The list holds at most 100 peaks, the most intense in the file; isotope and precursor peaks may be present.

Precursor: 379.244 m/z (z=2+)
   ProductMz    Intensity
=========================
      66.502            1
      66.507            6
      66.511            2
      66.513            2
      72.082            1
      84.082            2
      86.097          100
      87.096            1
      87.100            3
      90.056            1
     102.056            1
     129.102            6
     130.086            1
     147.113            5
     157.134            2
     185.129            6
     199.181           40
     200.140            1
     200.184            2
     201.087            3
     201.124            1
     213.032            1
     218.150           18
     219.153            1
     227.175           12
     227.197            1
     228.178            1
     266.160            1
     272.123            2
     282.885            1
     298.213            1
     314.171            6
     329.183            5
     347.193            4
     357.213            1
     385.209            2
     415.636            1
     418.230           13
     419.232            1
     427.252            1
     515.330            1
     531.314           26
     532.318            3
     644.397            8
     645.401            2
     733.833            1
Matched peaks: 147.113: y1 | 218.150: y2 | 347.193: y3 | 418.230: y4 | 531.314: y5 | 266.160: y5++ | 644.397: y6 | 227.175: b2 | 129.102: y1-H2O | 130.086: y1-NH3 | 200.140: y2-H2O | 201.124: y2-NH3 | 329.183: y3-H2O | 199.181: a2 | 157.134: int. IA-CO | 185.129: int. IA | 201.087: int. AE | 272.123: int. AEA | 298.213: int. LIA | 314.171: int. IAE | 385.209: int. IAEA | 427.252: int. LIAE | 84.082: Imm-K-NH3 | 86.097: Imm-L/I | 102.056: Imm-E | 87.100: Imm-L/I 13C | 200.184: a2 13C | 219.153: y2 13C | 228.178: b2 13C | 419.232: y4 13C | 532.318: y5 13C | 645.401: y6 13C
Sequences that fit:
- LLIAEAK: 0.99
Intensity explained: 94% | Cleavages seen: 6 of 6 | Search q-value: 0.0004 | Taxon: Myxococcus xanthus | Observed mass: 756.473 Da | Order not fixed by the main ion series: none

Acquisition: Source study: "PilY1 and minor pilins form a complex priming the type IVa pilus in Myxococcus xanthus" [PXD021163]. The sample was taken from Myxococcus xanthus DK 1622. The sample: strain: DK1622 derivative. The digestion used trypsin. Spectrometer: Q Exactive.